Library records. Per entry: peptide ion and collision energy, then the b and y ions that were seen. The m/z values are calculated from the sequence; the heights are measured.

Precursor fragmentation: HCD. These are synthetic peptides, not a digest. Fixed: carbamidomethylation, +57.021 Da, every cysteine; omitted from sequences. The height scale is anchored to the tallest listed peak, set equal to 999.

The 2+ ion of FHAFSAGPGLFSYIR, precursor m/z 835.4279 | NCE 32
<peaks>
{175.119, 80} <y1+>
{285.135, 999} <b2+>
{288.203, 20} <y2+>
{356.172, 629} <b3+>
{451.266, 20} <y3+>
{503.240, 80} <b4+>
{538.298, 30} <y4+>
{590.272, 60} <b5+>
{661.309, 60} <b6+>
{685.367, 50} <y5+>
{718.331, 50} <b7+>
{761.894, 140} <y14++>
{798.451, 20} <y6+>
{855.472, 20} <y7+>
{952.525, 170} <y8+>
{985.489, 20} <b10+>
{1009.547, 300} <y9+>
{1080.584, 180} <y10+>
{1167.616, 320} <y11+>
{1314.684, 360} <y12+>
{1385.721, 519} <y13+>
</peaks>

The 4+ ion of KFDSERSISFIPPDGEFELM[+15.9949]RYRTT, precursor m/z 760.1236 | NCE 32
<peaks>
{120.066, 10} <y1+>
{221.113, 10} <y2+>
{276.171, 30} <b2+>
{377.214, 10} <y3+>
{391.198, 30} <b3+>
{425.706, 30} <b7++>
{478.753, 40} <y7++>
{482.248, 60} <b8++>
{525.764, 160} <b9++>
{540.278, 20} <y4+>
{544.256, 160} <y13+++>
{576.607, 999} <y14+++>
{599.299, 519} <b10++>
{616.808, 60} <y9++>
{655.841, 340} <b11++>
{681.330, 10} <y10++>
{704.367, 60} <b12++>
{709.840, 410} <y11++>
{752.893, 30} <b13++>
{763.373, 20} <b6+>
{767.354, 410} <y12++>
{810.407, 20} <b14++>
{811.074, 10} <y20+++>
{815.880, 529} <y13++>
{833.406, 230} <b21+++>
{843.414, 20} <y6+>
{864.406, 689} <y14++>
{883.099, 50} <y22+++>
{920.949, 30} <y15++>
{921.441, 140} <y23+++>
{963.489, 20} <b8+>
{970.464, 160} <y24+++>
{994.483, 20} <y16++>
{1037.999, 20} <y17++>
{1050.521, 30} <b9+>
{1197.590, 130} <b10+>
{1310.674, 100} <b11+>
</peaks>

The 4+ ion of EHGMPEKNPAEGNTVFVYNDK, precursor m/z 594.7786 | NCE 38
<peaks>
{147.113, 390} <y1+>
{262.140, 410} <y2+>
{267.109, 490} <b2+>
{324.130, 529} <b3+>
{341.137, 30} <b6++>
{376.183, 509} <y3+>
{455.171, 310} <b4+>
{539.246, 999} <y4+>
{552.224, 60} <b5+>
{638.314, 420} <y5+>
{681.266, 40} <b6+>
{696.304, 40} <b13++>
{785.383, 889} <y6+>
{809.361, 50} <b7+>
{884.451, 50} <y7+>
</peaks>

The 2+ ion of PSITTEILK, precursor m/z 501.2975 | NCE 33
<peaks>
{147.113, 370} <y1+>
{185.092, 849} <b2+>
{260.197, 370} <y2+>
{298.176, 140} <b3+>
{373.281, 240} <y3+>
{399.224, 110} <b4+>
{500.271, 30} <b5+>
{502.324, 120} <y4+>
{603.371, 250} <y5+>
{629.314, 220} <b6+>
{704.419, 739} <y6+>
{742.398, 70} <b7+>
{817.503, 549} <y7+>
{904.535, 999} <y8+>
</peaks>